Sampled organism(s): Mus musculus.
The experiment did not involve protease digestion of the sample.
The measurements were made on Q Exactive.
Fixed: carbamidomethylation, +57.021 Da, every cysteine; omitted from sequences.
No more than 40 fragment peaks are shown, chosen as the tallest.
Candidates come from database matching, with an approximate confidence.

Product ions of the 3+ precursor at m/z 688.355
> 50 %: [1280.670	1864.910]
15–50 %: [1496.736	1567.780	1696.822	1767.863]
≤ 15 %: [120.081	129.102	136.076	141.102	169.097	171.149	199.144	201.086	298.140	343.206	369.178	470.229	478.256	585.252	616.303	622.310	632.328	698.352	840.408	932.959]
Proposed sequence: VVPAEATDPVEQRAQEAPR
Confidence in the match: 99%
Mods: none; Chemical formula: C87H143N27O31; Calculated monoisotopic mass: 2062.0443 Da; Bonds covered: 9 of 18; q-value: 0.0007; Protein match: Cholecystokinin (Cck, P09240); Order not fixed by the main ion series: P9-E11, Q12-E16, A17-R19
Peak labels:
| m/z | ion |
|---|---|
| 1864.910 | y17 |
| 1280.670 | y11 |
| 1696.822 | y15 |
| 1767.863 | y16 |
| 1567.780 | y14 |
| 1496.736 | y13 |
| 169.097 | PA internal |
| 171.149 | a2 |
| 298.140 | PAE internal |
| 141.102 | PA-CO internal |
| 932.959 | y17^2+ |
| 199.144 | b2 |
| 698.352 | y12^2+ |
| 369.178 | PAEA internal |
| 478.256 | y8^2+ |
| 585.252 | PAEATD internal |
| 840.408 | y15-NH3^2+ |
| 622.310 | y17^3+ |
| 343.206 | y3 |
| 201.086 | AE internal |
| 632.328 | y11-NH3^2+ |